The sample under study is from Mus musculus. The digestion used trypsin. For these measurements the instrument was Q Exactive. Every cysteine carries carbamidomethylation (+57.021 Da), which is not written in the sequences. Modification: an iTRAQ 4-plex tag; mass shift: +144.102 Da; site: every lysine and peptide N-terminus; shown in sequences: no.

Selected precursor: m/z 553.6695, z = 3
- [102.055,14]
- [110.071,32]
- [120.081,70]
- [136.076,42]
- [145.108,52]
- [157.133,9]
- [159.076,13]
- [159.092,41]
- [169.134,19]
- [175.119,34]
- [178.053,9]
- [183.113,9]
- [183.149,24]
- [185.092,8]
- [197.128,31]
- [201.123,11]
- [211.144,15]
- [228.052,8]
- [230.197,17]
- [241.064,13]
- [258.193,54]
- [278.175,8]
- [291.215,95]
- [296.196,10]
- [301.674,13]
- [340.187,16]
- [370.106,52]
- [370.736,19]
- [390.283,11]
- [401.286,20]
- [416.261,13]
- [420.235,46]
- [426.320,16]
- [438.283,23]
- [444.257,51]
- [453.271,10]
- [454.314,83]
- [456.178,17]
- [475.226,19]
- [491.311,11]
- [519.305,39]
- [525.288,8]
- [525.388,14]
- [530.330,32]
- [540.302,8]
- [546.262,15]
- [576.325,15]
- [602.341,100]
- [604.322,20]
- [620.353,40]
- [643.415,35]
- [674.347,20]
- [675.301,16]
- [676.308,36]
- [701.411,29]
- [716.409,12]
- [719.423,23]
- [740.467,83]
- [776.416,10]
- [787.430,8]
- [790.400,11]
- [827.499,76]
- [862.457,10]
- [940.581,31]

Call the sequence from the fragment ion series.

The neutral mass is 1657.987 Da for the 3+ precursor at m/z 553.6695.

Reading from the C-terminal end, the y series starts at water plus a proton (19.018):
y1 175.119: +156.101 = R
y3 401.286: +226.167 = perhaps L/I + L/I
y4 530.330: +129.044 = E
y5 643.415: +113.085 = L/I
y6 740.467: +97.052 = P
y7 827.499: +87.032 = S
y8 940.581: +113.082 = L/I
End of the y ladder to MH+: 718.41 = a gap, left open

The b ions, taken from the N-terminus, build up from a proton (1.007):
b? 420.235: +419.228 = a gap that may be F + Q, after taking off the terminal +144.10 (this step gives no order)
b? 519.305: +99.070 = V
b? 620.353: +101.048 = T
b? 719.423: +99.070 = V

Reading, N- to C-terminus: [419.228 Da]VTVLSPLE[226.167 Da]R (unresolved stretches are given as masses). L = Leu or Ile.

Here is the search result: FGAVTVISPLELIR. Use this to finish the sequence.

The gap of 419.228 is [iTRAQ4plex]-FGA, calculated 419.229.
The gap of 226.167 is LI, calculated 226.168.
Its calculated mass is 1657.989 Da, and the precursor gives 1657.987.

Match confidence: very strong
Interpreted peaks:
| m/z | ion |
|---|---|
| 175.119 | y1 |
| 401.286 | y3 |
| 530.330 | y4 |
| 643.415 | y5 |
| 740.467 | y6 |
| 370.736 | y6^2 |
| 827.499 | y7 |
| 940.581 | y8 |
| 420.235 | b3 |
| 519.305 | b4 |
| 620.353 | b5 |
| 719.423 | b6 |
| 602.341 | b5-H2O |
| 701.411 | b6-H2O |
| 491.311 | a4 |
| 340.187 | PLE internal |
| 453.271 | PLEL internal |
| 102.055 | imm E |
| 120.081 | imm F |
| 145.108 | whole tag |